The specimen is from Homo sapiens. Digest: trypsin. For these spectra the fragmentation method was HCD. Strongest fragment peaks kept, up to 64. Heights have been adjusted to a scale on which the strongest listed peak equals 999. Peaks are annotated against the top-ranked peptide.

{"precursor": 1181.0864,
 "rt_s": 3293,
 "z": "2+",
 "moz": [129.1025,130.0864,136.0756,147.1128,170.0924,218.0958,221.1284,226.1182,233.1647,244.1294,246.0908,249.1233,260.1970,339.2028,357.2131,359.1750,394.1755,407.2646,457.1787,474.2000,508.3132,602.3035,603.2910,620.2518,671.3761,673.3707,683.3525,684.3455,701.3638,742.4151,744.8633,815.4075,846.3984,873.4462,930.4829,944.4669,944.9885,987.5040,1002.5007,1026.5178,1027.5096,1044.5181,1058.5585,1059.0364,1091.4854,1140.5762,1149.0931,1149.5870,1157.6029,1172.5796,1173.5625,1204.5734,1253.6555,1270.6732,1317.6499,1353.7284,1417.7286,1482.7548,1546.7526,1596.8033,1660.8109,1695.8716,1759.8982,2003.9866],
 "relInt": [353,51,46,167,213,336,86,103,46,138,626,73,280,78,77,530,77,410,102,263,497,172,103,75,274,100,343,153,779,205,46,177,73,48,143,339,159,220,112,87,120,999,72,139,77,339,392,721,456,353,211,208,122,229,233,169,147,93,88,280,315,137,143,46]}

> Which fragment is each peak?
  129.10 y1-H2O+
  130.09 y1-NH3+
  136.08 Y immonium
  147.11 y1+
  218.10 a2+
  221.13 int TF-CO
  244.13 int DK
  246.09 b2+
  249.12 int TF
  260.20 y2+
  357.21 int LDK
  359.18 b3+
  407.26 y3+
  457.18 b4-NH3+
  474.20 b4+
  508.31 y4+
  602.30 b5+
  671.38 y5+
  673.37 a6+
  683.35 b6-H2O+
  684.35 b6-NH3+
  701.36 b6+
  742.42 y6+
  744.86 b14++
  815.41 b7+
  873.45 y7+
  930.48 y8+
  987.50 y9+
  1026.52 y10-H2O+
  1044.52 y10+
  1058.56 y19++
  1091.49 b9+
  1140.58 y11-NH3+
  1149.09 precursor-CH4SO++
  1149.59 precursor-CH4SO++ 13C
  1157.60 y11+
  1172.58 precursor-NH3++
  1204.57 b10+
  1253.66 y12-NH3+
  1270.67 y12+
  1317.65 b11+
  1353.73 y13-CH4SO+
  1417.73 y13+
  1546.75 y14+
  1596.80 y15-CH4SO+
  1660.81 y15+
  1695.87 y16-CH4SO+
  1759.90 y16+

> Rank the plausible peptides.
1) NMLDKVNEM[+15.9949]IIGGGMAYTFLK	almost certain, 99%

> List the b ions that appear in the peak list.
b2, b3, b4, b5, b6, b7, b9, b10, b11 and b14.

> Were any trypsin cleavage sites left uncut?
1; cleavage was missed after K5.